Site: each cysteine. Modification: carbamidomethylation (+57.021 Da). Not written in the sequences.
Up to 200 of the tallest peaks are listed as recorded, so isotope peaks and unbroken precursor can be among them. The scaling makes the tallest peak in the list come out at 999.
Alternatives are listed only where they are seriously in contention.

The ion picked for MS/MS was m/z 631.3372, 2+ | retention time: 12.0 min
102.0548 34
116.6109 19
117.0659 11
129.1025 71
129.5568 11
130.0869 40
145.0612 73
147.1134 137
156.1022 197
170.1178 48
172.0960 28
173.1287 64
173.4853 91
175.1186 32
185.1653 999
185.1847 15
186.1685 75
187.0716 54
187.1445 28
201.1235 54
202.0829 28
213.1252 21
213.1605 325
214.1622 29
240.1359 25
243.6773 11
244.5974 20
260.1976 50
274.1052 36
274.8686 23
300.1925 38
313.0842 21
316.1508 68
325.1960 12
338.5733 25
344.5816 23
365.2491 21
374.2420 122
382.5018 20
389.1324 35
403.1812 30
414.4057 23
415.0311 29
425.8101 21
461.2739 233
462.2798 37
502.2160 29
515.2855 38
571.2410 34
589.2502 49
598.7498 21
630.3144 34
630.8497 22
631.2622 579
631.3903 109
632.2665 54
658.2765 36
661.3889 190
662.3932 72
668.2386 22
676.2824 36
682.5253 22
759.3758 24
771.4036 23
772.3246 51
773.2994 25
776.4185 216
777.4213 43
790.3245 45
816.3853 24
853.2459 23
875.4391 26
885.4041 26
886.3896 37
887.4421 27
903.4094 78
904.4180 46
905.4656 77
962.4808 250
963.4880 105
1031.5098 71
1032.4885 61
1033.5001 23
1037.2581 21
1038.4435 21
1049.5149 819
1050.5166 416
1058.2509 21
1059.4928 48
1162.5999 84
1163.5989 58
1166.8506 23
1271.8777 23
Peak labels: 147.11 = y1 +K; 260.20 = y2 +I; 374.24 = y3 +N; 461.27 = y4 +S; 661.39 = y5 +K(lac); 776.42 = y6 +D; 905.47 = y7 +E; 962.48 = y8 +G; 1049.51 = y9 +S; 1162.60 = y10 +L; 213.16 = b2 +VL; 300.19 = b3 +S; 129.10 = y1-18; 130.09 = y1-17; 887.44 = y7-18; 1031.51 = y9-18; 1032.49 = y9-17; 185.17 = a2; 117.07 = internal SG-28; 145.06 = internal SG; 173.13 = internal LS-28; 187.07 = internal GE; 201.12 = internal LS; 202.08 = internal SN; 274.11 = internal SGE; 316.15 = internal DK(lac); 389.13 = internal SGED; 403.18 = internal DK(lac)S; 502.22 = internal GEDK(lac); 515.29 = internal K(lac)SNI; 102.05 = E immonium; 186.17 = a2 iso1; 214.16 = b2 iso1; 462.28 = y4 iso1; 662.39 = y5 iso1; 777.42 = y6 iso1; 963.49 = y8 iso1; 1033.50 = y9-17 iso1; 1050.52 = y9 iso1; 1163.60 = y10 iso1
Potential peptides:
1. VLSGEDK(lac)SNIK, probability 0.90
Mods: lactylation on K7
Molecular formula: C53H92N14O21
Share of listed intensity explained: 69%
Bond coverage: 10 of 10
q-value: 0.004
Stretches of unproven order: none

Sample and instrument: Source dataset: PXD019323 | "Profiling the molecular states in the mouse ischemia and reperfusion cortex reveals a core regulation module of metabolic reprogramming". organism=Mus musculus. The digesting enzyme was trypsin. The mass spectrometer used was Q Exactive Plus, with HCD as the fragmentation method.